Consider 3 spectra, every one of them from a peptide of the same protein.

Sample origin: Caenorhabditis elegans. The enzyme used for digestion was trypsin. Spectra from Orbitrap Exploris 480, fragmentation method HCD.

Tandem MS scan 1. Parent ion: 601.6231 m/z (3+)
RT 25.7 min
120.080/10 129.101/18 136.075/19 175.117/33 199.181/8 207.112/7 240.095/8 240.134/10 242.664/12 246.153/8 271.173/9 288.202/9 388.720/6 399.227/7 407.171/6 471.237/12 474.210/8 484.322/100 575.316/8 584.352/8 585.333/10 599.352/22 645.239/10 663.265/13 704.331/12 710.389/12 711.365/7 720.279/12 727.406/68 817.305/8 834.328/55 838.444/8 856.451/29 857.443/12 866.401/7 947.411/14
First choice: KM[+15.9949]EEEGNLEQDPVLR [0.99]
Ion assignments: y1+ 175.117 | y4++ 242.664 | y2-NH3+ 271.173 | y2+ 288.202 | b8++ 474.210 | y4+ 484.322 | y5+ 599.352 | b5+ 663.265 | y6-NH3+ 710.389 | b6+ 720.279 | y6+ 727.406 | b7-NH3+ 817.305 | b7+ 834.328 | y7-H2O+ 838.444 | y7+ 856.451 | b8+ 947.411

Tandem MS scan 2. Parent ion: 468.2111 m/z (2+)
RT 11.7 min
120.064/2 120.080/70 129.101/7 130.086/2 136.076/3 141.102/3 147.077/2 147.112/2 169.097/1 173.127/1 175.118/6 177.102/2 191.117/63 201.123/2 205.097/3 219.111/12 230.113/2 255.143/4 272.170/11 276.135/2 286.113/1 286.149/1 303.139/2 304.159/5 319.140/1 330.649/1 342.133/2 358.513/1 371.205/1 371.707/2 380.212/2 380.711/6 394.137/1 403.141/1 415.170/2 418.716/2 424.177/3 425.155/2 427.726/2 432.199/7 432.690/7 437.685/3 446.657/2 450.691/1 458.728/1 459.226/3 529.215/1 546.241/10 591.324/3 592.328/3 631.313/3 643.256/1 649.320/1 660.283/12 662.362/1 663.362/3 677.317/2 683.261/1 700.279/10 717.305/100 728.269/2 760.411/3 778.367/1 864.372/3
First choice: AFGNNC[+57.0215]PR [0.99]
Ion assignments: immonium F 120.080 | y1+ 175.118 | internal FG-CO 177.102 | a2+ 191.117 | internal FG 205.097 | b2+ 219.111 | y2-NH3+ 255.143 | y2+ 272.170 | b3+ 276.135 | internal GNN 286.113 | internal FGN 319.140 | y5++ 330.649 | y3-NH3+ 415.170 | y7-NH3++ 424.177 | y3+ 432.199 | y7++ 432.690 | y4-NH3+ 529.215 | y4+ 546.241 | y5-NH3+ 643.256 | y5+ 660.283 | y6-NH3+ 700.279 | y6+ 717.305 | y7+ 864.372

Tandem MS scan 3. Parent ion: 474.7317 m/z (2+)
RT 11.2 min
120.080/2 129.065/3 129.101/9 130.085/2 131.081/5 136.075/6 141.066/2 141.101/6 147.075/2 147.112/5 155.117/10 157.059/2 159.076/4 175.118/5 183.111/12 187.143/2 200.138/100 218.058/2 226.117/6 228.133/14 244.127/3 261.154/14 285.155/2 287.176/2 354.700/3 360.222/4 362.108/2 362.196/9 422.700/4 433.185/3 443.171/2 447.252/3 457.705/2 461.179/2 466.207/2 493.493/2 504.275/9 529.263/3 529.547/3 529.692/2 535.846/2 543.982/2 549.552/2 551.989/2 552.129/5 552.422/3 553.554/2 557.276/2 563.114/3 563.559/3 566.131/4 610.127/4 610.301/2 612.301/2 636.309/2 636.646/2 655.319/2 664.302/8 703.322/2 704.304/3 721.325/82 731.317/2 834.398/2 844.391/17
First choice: NIGC[+57.0215]GSVNK [0.99]
Ion assignments: y1-H2O+ 129.101 | y1-NH3+ 130.085 | y1+ 147.112 | a2+ 200.138 | internal GC[+57.0215] 218.058 | b2+ 228.133 | y2-NH3+ 244.127 | y2+ 261.154 | b3+ 285.155 | y3+ 360.222 | internal GC[+57.0215]GS 362.108 | y4+ 447.252 | y5+ 504.275 | y6+ 664.302 | y7-NH3+ 704.304 | y7+ 721.325

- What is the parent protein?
  Lysine-specific histone demethylase 1 (spr-5, Q9XWP6).

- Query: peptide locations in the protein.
  KMEEEGNLEQDPVLR (320-334), NIGCGSVNK (511-519), AFGNNCPR (592-599).

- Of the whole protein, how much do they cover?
  The coverage comes to 32 of 770 residues, or 4%.